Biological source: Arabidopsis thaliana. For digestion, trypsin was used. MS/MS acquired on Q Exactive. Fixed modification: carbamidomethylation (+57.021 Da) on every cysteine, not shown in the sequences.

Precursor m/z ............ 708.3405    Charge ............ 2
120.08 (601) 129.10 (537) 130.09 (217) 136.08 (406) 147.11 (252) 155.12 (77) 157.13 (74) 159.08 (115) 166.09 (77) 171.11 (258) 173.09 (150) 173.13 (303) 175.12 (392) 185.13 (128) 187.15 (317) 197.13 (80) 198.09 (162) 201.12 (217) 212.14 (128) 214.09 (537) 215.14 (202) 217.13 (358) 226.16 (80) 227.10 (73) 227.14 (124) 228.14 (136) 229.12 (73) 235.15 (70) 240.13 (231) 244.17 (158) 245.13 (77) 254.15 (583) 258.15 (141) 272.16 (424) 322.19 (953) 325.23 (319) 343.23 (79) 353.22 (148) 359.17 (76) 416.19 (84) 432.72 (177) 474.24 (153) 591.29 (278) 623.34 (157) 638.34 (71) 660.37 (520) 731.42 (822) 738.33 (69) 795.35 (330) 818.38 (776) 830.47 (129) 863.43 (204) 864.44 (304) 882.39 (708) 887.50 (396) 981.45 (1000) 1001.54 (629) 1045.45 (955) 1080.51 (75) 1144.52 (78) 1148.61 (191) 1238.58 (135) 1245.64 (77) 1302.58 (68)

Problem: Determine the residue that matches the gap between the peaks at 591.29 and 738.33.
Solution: The separation is 147.04, consistent with methionine (M) with oxidation at residue mass 147.04.

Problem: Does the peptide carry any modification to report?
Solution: Modified: yes (oxidation on M8).

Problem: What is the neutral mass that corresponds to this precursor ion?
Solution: Evaluating 2 × (m/z − 1.00728) gives 1414.666 Da.

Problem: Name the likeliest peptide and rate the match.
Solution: IGTVYSGM(+15.99)GPDFR
P(correct): 0.99

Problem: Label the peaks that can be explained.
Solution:
981.45,y9-CH4SO+
1045.45,y9+
322.19,y2+
818.38,y8-CH4SO+
882.39,y8+
120.08,F immonium
254.15,b3-H2O+
272.16,b3+
136.08,Y immonium
175.12,y1+
795.35,y7+
591.29,y5+
171.11,b2+
240.13,int GTV-H2O
244.17,a3+
353.22,b4-H2O+
258.15,int GTV
1238.58,y12-CH4SO+
1144.52,y10+
738.33,y6+
1302.58,y12+